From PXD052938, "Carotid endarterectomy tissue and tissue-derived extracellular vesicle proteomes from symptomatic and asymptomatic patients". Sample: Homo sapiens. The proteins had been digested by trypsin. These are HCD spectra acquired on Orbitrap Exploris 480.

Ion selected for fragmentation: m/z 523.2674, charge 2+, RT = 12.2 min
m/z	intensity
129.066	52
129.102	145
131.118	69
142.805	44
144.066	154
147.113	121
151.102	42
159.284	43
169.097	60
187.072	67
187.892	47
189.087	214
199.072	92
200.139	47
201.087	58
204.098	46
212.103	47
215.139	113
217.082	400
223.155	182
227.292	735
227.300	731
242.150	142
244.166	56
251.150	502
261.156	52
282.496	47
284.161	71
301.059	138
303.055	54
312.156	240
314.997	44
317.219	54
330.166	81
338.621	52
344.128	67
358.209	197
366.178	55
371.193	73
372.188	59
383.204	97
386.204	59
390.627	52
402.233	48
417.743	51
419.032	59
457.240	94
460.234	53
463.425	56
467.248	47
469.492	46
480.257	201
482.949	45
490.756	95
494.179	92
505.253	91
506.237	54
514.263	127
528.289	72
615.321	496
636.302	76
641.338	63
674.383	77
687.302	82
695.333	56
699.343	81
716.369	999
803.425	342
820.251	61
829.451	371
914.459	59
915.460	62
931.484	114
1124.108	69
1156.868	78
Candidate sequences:
#1 DTLTSRPAQG (prob. 99%)
Modified residues: none | Chemical formula: C42H72N14O17 | Mass error: +0.2 ppm | Explained intensity: 35% | Bond coverage: 7 of 9 | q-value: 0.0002 | Organism: Homo sapiens | Precursor neutral mass: 1044.520 Da | Cleavage: one end was not made by the enzyme
Identified fragments: 187.072 y2-NH3; 189.087 a2; 199.072 b2-H2O; 204.098 y2; 217.082 b2; 312.156 b3-H2O; 330.166 b3; 372.188 y4; 386.204 b7 2+; 457.240 y9-NH3 2+; 514.263 parent-H2O 2+; 528.289 y5; 615.321 y6; 699.343 y7-NH3; 716.369 y7; 829.451 y8